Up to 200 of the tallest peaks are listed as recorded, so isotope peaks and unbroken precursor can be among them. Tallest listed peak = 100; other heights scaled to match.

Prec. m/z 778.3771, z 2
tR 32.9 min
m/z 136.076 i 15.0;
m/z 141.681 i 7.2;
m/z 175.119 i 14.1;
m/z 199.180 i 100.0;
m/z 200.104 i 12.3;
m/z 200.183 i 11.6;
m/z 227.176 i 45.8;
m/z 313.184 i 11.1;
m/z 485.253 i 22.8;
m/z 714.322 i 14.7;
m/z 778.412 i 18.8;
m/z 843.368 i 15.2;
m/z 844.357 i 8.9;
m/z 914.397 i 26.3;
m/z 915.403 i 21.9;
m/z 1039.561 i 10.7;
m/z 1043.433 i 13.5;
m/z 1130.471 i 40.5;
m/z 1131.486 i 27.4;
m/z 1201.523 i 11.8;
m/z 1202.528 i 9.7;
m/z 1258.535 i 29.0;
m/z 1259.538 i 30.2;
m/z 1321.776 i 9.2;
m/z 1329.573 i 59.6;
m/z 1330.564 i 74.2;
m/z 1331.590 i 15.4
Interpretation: IIAGASEAENDFYR (0.99)
Mods: none
Chemical formula: C68H102N18O24
Monoisotopic mass: 1554.7314 Da
Precursor error: +5.3 ppm
Cleavages seen: 10 of 13
Taxon: Olea europaea
Precursor neutral mass: 1554.740 Da
Fragment annotation: 136.076 = immonium Y | 175.119 = y1 | 199.180 = a2 | 200.104 = internal AGA | 200.183 = a2 M+1 | 227.176 = b2 | 485.253 = y3 | 714.322 = y5 | 843.368 = y6 | 914.397 = y7 | 915.403 = y7 M+1 | 1043.433 = y8 | 1130.471 = y9 | 1201.523 = y10 | 1202.528 = y10 M+1 | 1258.535 = y11 | 1259.538 = y11 M+1 | 1329.573 = y12

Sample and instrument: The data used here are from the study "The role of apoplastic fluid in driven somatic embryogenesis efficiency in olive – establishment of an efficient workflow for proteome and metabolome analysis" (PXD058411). Sample: Olea europaea subsp. europaea. The sample: strain: cultivar Galega vulgar, embryogenic line; material: conditioned culture medium (secretome). Digestion of the proteins employed trypsin. MS instrument: Orbitrap Exploris 240.